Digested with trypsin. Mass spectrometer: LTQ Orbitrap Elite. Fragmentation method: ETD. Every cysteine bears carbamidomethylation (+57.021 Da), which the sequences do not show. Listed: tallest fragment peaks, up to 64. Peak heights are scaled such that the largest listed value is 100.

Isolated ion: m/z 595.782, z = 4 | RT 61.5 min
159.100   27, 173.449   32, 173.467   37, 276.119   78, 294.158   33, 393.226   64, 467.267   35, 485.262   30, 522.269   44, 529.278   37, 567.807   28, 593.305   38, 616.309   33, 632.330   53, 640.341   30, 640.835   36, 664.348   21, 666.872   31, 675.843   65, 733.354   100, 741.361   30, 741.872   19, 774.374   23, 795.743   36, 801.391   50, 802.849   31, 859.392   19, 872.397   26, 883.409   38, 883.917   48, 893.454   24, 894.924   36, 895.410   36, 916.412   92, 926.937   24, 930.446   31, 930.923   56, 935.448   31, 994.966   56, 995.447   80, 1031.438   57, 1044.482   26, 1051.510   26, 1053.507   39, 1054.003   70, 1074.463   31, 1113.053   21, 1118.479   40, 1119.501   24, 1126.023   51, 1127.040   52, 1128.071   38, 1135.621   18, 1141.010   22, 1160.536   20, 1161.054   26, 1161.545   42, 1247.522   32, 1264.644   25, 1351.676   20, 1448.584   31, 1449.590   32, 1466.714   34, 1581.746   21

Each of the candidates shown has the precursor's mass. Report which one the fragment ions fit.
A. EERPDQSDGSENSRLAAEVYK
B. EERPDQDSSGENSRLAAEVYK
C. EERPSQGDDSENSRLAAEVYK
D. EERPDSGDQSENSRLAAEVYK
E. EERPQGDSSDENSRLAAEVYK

C
Matches among the c and z ions: 24 for A, 22 for B, 29 for C, 24 for D and 24 for E.

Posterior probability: 0.99
Peak annotations: 294.158 = z2, 393.226 = z3, 522.269 = z4, 593.305 = z5, 664.348 = z6, 467.267 = z8 2+, 567.807 = z10 2+, 632.330 = z11 2+, 675.843 = z12 2+, 733.354 = z13 2+, 883.409 = z16 2+, 926.937 = z17 2+, 1053.507 = z19 2+, 276.119 = c2, 529.278 = c4, 616.309 = c5, 801.391 = c7, 916.412 = c8, 1031.438 = c9, 1118.479 = c10, 1247.522 = c11, 1448.584 = c13, 802.849 = c14 2+, 859.392 = c15 2+, 894.924 = c16 2+, 930.446 = c17 2+, 994.966 = c18 2+, 1044.482 = c19 2+, 1126.023 = c20 2+, 1466.714 = z13+H, 1581.746 = z14+H, 883.917 = z16 2+ isotope, 1054.003 = z19 2+ isotope, 1449.590 = c13 isotope